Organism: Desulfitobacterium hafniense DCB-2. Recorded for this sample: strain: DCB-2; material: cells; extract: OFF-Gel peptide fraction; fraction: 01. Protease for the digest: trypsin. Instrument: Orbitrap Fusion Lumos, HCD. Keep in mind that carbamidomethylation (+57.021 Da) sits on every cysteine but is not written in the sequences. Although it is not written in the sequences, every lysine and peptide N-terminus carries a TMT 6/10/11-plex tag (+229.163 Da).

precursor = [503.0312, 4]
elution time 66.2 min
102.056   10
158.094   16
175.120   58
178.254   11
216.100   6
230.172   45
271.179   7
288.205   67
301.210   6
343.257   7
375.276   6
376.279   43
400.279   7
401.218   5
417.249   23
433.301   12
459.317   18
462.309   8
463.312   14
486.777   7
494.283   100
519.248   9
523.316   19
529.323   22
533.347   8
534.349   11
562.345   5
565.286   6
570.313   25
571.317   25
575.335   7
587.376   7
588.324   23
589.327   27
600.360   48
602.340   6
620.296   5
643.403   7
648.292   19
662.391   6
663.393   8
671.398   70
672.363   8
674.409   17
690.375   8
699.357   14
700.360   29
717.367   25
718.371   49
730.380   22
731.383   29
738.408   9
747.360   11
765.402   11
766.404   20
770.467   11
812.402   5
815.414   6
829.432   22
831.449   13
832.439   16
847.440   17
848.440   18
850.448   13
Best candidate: CEEVIKDDEGK
Certainty: fairly confident, 90%
Modifications: only the fixed ones
Error: +10.0 ppm
Intensity explained: 14%
Bond coverage: 7 of 10
Protein: Glutamine--tRNA ligase (glnS, B8G0E0)
Position in protein: 419-429
Observed mass: 2008.096 Da
Annotation:
imm E	102.056
whole tag	230.172
y1	376.279
y2	433.301
b2	519.248
y3	562.345
y6++	575.335
a3	620.296
b3	648.292
b4	747.360